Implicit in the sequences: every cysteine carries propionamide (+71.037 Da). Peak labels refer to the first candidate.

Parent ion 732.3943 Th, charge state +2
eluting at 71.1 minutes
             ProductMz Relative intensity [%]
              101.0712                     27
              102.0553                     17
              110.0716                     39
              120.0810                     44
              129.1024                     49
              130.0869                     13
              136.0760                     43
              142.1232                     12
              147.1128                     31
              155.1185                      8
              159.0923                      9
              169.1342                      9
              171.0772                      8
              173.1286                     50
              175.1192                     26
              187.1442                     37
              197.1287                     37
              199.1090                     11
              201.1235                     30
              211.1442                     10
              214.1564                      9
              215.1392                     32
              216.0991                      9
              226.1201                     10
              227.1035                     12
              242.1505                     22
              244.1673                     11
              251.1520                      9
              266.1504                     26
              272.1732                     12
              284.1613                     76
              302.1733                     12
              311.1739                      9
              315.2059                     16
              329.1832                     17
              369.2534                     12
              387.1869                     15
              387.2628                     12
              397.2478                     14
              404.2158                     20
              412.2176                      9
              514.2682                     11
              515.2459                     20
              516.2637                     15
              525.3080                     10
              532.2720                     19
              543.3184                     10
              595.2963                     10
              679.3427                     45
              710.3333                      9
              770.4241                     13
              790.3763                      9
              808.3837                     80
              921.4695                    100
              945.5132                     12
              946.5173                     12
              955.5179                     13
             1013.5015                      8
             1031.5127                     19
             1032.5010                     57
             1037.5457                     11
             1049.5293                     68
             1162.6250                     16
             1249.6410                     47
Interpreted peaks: immonium Q = 101.0712; immonium E = 102.0553; immonium F = 120.0810; y1-H2O = 129.1024; y1-NH3 = 130.0869; y1 = 147.1128; int. SI-CO = 173.1286; a2 = 187.1442; b2-H2O = 197.1287; int. SI = 201.1235; int. IQ-CO = 214.1564; b2 = 215.1392; int. IQ = 242.1505; b3-H2O = 284.1613; b3 = 302.1733; int. SIQ-H2O = 311.1739; int. SIQ = 329.1832; y3-NH3 = 387.1869; b4-H2O = 397.2478; y3 = 404.2158; y4-H2O = 514.2682; y4-NH3 = 515.2459; y8-H2O++ = 516.2637; b5-H2O = 525.3080; y4 = 532.2720; b5 = 543.3184; y5 = 679.3427; y6-H2O = 790.3763; y6 = 808.3837; y7 = 921.4695; y8-H2O = 1031.5127; y8-NH3 = 1032.5010; y8 = 1049.5293; y9 = 1162.6250; y10 = 1249.6410
Candidate sequences:
- LTSIQIEFQQEK (confident, 99%)
Modifications: none
Error: +5.0 ppm
Explained intensity: 73%
Cleavages seen: 9 of 11
Protein match: Janus kinase and microtubule-interacting protein 1 (JAKMIP1, Q96N16)
Residues: 30-41
Protein's organism: Homo sapiens
Stretches of unproven order: L1-T2, Q10-E11

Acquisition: The analysed material came from Homo sapiens. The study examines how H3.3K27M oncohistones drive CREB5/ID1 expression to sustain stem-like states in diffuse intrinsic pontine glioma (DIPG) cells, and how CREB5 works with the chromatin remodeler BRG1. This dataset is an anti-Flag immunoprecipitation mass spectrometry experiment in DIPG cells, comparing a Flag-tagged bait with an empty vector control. Proteolysis was carried out with trypsin. MS instrument: Q Exactive HF | fragmentation: HCD.